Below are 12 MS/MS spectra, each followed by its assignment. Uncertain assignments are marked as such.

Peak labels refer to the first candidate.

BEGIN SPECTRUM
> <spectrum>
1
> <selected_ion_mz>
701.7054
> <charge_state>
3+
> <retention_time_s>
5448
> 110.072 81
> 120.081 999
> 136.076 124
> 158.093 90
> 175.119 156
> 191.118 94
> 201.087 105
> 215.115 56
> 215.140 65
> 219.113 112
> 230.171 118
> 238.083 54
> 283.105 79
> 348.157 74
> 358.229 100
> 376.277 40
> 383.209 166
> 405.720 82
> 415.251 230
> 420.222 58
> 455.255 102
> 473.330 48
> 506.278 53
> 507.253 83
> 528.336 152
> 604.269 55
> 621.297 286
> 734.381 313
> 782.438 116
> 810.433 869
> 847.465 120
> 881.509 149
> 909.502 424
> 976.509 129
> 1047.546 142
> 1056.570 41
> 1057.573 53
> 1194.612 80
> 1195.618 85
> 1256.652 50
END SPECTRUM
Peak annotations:
* 175.119 = y1
* 420.222 = y4
* 507.253 = y5
* 621.297 = y6
* 734.381 = y7
* 847.465 = y8
* 976.509 = y9
* 1047.546 = y10
* 1194.612 = y11
* 358.229 = b1
* 415.251 = b2
* 528.336 = b3
* 810.433 = b6
* 909.502 = b7
* 1056.570 = b8
* 1256.652 = b10
* 158.093 = y1-NH3
* 215.115 = y2-NH3
* 604.269 = y6-NH3
* 782.438 = a6
* 881.509 = a7
* 191.118 = internal FA-CO
* 201.087 = internal AE
* 219.113 = internal FA
* 283.105 = internal D[Dehydrated]AN
* 348.157 = internal FAE
* 120.081 = immonium F
* 230.171 = cleaved tag
* 1057.573 = b8 13C
* 1195.618 = y11 13C
Top hit: [TMT6plex]-QGLD[Dehydrated]ANVFAEIINSSTGR - 85%
Elemental formula: C88[13C]4H148N25[15N]O30; Bonds covered: 13 of 17

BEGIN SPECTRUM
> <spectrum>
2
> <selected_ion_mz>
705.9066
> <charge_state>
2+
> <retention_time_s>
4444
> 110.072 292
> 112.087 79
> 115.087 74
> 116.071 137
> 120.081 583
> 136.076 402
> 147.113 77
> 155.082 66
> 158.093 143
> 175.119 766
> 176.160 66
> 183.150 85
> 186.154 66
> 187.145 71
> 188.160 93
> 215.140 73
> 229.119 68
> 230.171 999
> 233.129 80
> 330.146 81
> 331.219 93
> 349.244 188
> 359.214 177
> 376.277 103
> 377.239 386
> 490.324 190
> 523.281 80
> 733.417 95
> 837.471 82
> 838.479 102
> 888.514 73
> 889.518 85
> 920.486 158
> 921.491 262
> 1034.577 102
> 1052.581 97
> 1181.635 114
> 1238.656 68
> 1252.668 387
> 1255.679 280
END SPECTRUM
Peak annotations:
* 175.119 = y1
* 920.486 = y8
* 377.239 = b1
* 490.324 = b2
* 837.471 = b5
* 158.093 = y1-NH3
* 349.244 = a1
* 112.087 = immonium R-NH3
* 120.081 = immonium F
* 136.076 = immonium Y
* 230.171 = cleaved tag
* 838.479 = b5 13C
* 921.491 = y8 13C
Top hit: [TMT6plex]-FLPYSVAVER picked at isotope +1 - 60%

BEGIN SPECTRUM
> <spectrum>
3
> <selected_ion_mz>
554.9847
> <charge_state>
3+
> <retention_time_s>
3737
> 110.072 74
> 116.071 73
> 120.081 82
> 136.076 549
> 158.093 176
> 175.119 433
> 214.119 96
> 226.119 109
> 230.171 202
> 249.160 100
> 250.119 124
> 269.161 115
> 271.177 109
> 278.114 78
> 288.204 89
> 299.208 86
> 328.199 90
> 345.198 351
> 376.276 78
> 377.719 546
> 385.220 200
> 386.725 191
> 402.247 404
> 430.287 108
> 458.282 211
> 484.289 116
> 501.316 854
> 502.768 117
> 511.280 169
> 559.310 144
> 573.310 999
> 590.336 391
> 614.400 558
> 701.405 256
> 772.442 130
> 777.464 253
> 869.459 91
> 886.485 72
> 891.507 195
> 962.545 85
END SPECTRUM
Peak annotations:
* 175.119 = y1
* 288.204 = y2
* 402.247 = y4
* 501.316 = y5
* 614.400 = y6
* 777.464 = y7
* 891.507 = y8
* 962.545 = y9
* 701.405 = b4
* 772.442 = b5
* 386.725 = b5^2+
* 886.485 = b6
* 158.093 = y1-NH3
* 271.177 = y2-NH3
* 328.199 = y3-NH3
* 385.220 = y4-NH3
* 484.289 = y5-NH3
* 377.719 = b5-H2O^2+
* 869.459 = b6-NH3
* 573.310 = b8-NH3^2+
* 214.119 = internal VGG
* 250.119 = internal NY-CO
* 278.114 = internal NY
* 136.076 = immonium Y
* 230.171 = cleaved tag
Top hit: DLDK[TMT6plex]ANYIVGGLR - 99%
Elemental formula: C71[13C]4H124N19[15N]O22; Bonds covered: 8 of 12

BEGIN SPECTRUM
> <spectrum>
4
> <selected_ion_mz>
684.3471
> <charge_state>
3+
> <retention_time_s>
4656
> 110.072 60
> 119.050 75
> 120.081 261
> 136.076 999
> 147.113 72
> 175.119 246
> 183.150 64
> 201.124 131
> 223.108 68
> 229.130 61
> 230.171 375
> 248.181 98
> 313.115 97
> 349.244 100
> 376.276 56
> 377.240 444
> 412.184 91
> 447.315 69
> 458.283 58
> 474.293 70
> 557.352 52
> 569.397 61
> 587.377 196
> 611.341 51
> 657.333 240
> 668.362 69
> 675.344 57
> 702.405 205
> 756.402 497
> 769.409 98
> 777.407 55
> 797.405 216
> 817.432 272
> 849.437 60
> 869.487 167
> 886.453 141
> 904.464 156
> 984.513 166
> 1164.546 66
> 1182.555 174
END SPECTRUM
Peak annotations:
* 175.119 = y1
* 657.333 = y7
* 756.402 = y8
* 869.487 = y9
* 984.513 = y10
* 377.240 = b1
* 474.293 = b2
* 587.377 = b3
* 702.405 = b4
* 817.432 = b5
* 904.464 = b6
* 1182.555 = b8
* 229.130 = y2-NH3
* 886.453 = b6-H2O
* 1164.546 = b8-H2O
* 349.244 = a1
* 313.115 = internal D[Dehydrated]SAG
* 120.081 = immonium F
* 136.076 = immonium Y
* 230.171 = cleaved tag
Top hit: [TMT6plex]-FPIDDSYDIVD[Dehydrated]SAGVAR - 70%; or [TMT6plex]-FPIDDSYDIVDS[Dehydrated]AGVAR - 10%
These differ only in where the modification sits.

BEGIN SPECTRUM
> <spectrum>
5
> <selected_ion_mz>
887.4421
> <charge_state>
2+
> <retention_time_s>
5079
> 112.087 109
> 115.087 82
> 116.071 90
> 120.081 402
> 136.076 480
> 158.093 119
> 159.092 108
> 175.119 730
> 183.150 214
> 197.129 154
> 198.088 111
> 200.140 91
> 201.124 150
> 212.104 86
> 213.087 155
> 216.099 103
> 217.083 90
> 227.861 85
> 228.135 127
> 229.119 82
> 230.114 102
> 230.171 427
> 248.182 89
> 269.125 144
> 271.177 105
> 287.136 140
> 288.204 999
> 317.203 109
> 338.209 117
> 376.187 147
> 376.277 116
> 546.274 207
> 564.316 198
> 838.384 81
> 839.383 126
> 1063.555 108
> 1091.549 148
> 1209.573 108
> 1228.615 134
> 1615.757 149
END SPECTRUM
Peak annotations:
* 175.119 = y1
* 564.316 = y4
* 1063.555 = y9
* 317.203 = b1
* 546.274 = b3
* 838.384 = b5
* 158.093 = y1-NH3
* 287.136 = y2-NH3
* 1209.573 = y10-NH3
* 376.187 = internal DLF
* 112.087 = immonium R-NH3
* 120.081 = immonium F
* 136.076 = immonium Y
* 230.171 = cleaved tag
* 839.383 = b5 13C
Top hit: [TMT6plex]-SNDYEAALDLFER picked at isotope +2 - 99%
Elemental formula: C75[13C]4H119N18[15N]O27; Bonds covered: 6 of 12

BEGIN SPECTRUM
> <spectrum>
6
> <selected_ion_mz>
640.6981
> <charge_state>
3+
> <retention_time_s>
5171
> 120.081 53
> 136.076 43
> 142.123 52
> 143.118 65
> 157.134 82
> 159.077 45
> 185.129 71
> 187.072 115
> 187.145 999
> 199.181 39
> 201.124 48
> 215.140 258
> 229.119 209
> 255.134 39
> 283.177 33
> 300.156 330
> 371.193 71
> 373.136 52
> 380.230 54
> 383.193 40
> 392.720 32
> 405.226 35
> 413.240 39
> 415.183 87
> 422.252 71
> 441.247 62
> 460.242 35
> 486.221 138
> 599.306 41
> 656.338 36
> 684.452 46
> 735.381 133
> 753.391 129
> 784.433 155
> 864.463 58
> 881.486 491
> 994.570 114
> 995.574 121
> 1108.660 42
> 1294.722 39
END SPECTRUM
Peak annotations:
* 784.433 = y8
* 392.720 = y8^2+
* 881.486 = y9
* 441.247 = y9^2+
* 994.570 = y10
* 864.463 = y9-NH3
* 995.574 = y10 13C
Top hit: [TMT6plex]-DVGDLPVIPPPSTGLGR picked at isotope +1 - 60%

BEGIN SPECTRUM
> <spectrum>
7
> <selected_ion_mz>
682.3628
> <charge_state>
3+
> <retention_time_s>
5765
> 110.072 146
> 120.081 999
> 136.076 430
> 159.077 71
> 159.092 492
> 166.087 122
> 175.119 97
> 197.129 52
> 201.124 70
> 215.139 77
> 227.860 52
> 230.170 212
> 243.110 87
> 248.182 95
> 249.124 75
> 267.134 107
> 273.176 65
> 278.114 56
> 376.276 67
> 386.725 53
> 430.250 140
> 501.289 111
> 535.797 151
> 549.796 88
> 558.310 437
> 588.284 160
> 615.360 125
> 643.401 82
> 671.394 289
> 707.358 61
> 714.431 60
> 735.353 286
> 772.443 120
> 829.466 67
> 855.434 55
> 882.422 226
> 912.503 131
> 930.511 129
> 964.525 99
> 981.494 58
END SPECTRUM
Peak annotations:
* 175.119 = y1
* 615.360 = y6
* 714.431 = y7
* 964.525 = y9
* 588.284 = b4
* 735.353 = b5
* 882.422 = b6
* 981.494 = b7
* 707.358 = a5
* 120.081 = immonium F
* 136.076 = immonium Y
* 230.170 = cleaved tag
Top hit: [TMT6plex]-GDGEFFVVSYVAAQLGR picked at isotope +1 - 99%
Elemental formula: C91[13C]4H143N22[15N]O27; Bonds covered: 8 of 16

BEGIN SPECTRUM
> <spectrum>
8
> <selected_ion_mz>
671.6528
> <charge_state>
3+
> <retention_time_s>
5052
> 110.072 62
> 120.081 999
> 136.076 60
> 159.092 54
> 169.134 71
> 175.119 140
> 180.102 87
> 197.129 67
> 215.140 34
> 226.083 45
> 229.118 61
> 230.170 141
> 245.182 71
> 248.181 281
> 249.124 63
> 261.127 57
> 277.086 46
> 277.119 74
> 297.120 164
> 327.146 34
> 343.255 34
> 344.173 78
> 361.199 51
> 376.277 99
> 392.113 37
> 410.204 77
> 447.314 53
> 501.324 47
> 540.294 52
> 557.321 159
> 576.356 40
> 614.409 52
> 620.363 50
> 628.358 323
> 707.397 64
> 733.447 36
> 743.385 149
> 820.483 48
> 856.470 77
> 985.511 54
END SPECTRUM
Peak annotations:
* 175.119 = y1
* 361.199 = y2
* 557.321 = y4
* 628.358 = y5
* 743.385 = y6
* 856.470 = y7
* 985.511 = y8
* 261.127 = b2
* 344.173 = y2-NH3
* 540.294 = y4-NH3
* 197.129 = b2-CH4SO
* 229.118 = internal LD
* 249.124 = internal TF
* 277.086 = internal M[Oxidation]E
* 277.119 = internal FE
* 392.113 = internal M[Oxidation]ED
* 120.081 = immonium F
* 159.092 = immonium W
Top hit: IM[Oxidation]EDQTFFELDAPVWR - 99%
Elemental formula: C92H133N21O28S; Bonds covered: 8 of 15

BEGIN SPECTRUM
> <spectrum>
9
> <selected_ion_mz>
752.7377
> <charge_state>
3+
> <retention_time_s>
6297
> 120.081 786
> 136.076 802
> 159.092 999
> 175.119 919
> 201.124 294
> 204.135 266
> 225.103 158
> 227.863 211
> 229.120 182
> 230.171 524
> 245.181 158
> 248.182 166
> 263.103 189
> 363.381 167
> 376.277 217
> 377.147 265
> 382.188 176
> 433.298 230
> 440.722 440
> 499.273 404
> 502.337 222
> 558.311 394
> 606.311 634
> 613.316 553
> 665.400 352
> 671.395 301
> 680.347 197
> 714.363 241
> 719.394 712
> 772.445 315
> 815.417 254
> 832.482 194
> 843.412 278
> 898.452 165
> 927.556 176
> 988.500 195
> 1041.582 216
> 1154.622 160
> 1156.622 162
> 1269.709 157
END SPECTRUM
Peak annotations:
* 175.119 = y1
* 502.337 = y4
* 665.400 = y5
* 1154.622 = y9
* 499.273 = b3
* 613.316 = b4
* 714.363 = b5
* 815.417 = b6
* 898.452 = b7-H2O
* 377.147 = internal NDF
* 120.081 = immonium F
* 136.076 = immonium Y
* 230.171 = cleaved tag
Top hit: [TMT6plex]-GPDNTTTALNDFLYTLLR picked at isotope +2 - 90%
Elemental formula: C98[13C]4H161N24[15N]O32; Bonds covered: 8 of 17

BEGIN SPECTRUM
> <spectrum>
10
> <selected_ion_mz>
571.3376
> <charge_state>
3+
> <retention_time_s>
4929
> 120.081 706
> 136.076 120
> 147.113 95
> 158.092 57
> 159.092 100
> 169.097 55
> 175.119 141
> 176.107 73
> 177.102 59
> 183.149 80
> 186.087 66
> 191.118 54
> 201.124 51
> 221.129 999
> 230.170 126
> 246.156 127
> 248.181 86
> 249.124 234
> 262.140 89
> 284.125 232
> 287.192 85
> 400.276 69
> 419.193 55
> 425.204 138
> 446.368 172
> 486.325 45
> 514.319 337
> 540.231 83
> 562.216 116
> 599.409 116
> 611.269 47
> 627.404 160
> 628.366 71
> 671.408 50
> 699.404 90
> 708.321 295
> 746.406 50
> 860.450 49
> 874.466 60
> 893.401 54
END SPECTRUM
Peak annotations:
* 175.119 = y1
* 746.406 = y6
* 874.466 = y7
* 287.192 = b1
* 400.276 = b2
* 514.319 = b3
* 627.404 = b4
* 158.092 = y1-NH3
* 486.325 = a3
* 599.409 = a4
* 230.170 = cleaved tag
Top hit: [TMT6plex]-GLNIPIQLEELSR picked at isotope +1 - 99%
Elemental formula: C73[13C]4H132N19[15N]O23; Bonds covered: 7 of 12

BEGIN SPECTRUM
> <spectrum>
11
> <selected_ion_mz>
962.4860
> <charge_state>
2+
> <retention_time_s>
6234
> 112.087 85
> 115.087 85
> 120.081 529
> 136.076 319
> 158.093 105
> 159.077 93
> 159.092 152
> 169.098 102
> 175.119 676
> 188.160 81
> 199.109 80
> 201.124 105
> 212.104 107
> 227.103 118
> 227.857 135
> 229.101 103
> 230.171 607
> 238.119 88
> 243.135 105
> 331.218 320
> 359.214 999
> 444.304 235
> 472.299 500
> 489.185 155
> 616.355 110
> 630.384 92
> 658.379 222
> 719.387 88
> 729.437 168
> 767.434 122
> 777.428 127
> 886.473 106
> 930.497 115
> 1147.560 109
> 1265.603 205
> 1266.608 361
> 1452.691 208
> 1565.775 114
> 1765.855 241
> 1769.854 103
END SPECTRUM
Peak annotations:
* 175.119 = y1
* 777.428 = y6
* 1265.603 = y10
* 359.214 = b1
* 472.299 = b2
* 658.379 = b3
* 886.473 = b5
* 158.093 = y1-NH3
* 331.218 = a1
* 444.304 = a2
* 630.384 = a3
* 229.101 = internal PM
* 243.135 = internal EL
* 489.185 = internal PMME
* 112.087 = immonium R-NH3
* 120.081 = immonium F
* 159.092 = immonium W
* 230.171 = cleaved tag
* 1266.608 = y10 13C
Top hit: [TMT6plex]-EIWPMMELFLNDR picked at isotope +1 - 98%
Elemental formula: C85[13C]4H136N19[15N]O23S2; Bonds covered: 6 of 12

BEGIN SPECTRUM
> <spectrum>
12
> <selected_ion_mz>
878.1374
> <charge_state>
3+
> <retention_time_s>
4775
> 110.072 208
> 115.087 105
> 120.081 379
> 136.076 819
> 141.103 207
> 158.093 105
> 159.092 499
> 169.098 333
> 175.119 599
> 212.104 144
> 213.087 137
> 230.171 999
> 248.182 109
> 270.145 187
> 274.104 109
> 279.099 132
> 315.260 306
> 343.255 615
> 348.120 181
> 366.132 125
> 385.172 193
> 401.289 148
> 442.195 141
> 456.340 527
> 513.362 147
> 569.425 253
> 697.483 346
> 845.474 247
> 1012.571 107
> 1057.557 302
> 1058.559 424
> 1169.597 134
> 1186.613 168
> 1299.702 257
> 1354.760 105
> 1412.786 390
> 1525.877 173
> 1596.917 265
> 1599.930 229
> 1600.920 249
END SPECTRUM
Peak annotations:
* 175.119 = y1
* 343.255 = b1
* 513.362 = b3
* 1012.571 = b7
* 158.093 = y1-NH3
* 315.260 = a1
* 120.081 = immonium F
* 230.171 = cleaved tag
Top hit: [TMT6plex]-LVAQQDQLVEQTNALFATQER picked at isotope +1 - 50%; or [TMT6plex]-LLLM[Oxidation]YK[TMT6plex]GWMYESRAPGSR - 5%
The evidence is split between these peptides.

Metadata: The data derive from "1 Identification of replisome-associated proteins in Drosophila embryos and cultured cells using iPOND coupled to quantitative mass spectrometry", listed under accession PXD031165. Sample organism: Drosophila melanogaster. Sample conditions: extract: iPOND streptavidin pull-down of EdU-labelled nascent chromatin; multiplexed conditions: EdU pulse and thymidine chase replicates. The proteins were cleaved with trypsin. Frag. method: HCD.